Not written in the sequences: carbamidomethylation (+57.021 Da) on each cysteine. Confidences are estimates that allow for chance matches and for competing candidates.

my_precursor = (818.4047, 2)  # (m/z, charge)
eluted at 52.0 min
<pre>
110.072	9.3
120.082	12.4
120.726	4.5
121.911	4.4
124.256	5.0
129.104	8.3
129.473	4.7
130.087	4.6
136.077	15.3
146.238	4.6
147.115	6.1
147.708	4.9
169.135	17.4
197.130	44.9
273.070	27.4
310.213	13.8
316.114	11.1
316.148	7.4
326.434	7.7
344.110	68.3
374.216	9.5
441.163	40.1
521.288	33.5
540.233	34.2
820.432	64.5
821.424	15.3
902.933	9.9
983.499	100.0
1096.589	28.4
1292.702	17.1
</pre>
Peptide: [Acetyl]-DDAPVIYGLEFQAR
Reliability: very high
Mods: acetylation on the N-terminus
Theoretical neutral mass: 1634.7940 Da
Mass error: +0.5 ppm
Bond coverage: 8 of 13
Protein's organism: Homo sapiens
Residues whose order the peaks leave open: D1-D2, G8-E10, Q12-R14
Assigned peaks:
983.499,y8
344.110,b3
820.432,y7
197.130,int PV
441.163,b4
540.233,b5
521.288,y4
1096.589,y9
273.070,b2
169.135,int PV-CO
1292.702,y11
136.077,Imm-Y
310.213,int PVI
120.082,Imm-F
316.114,a3
374.216,y3

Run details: Origin (species): Homo sapiens. Fragmentation | HCD.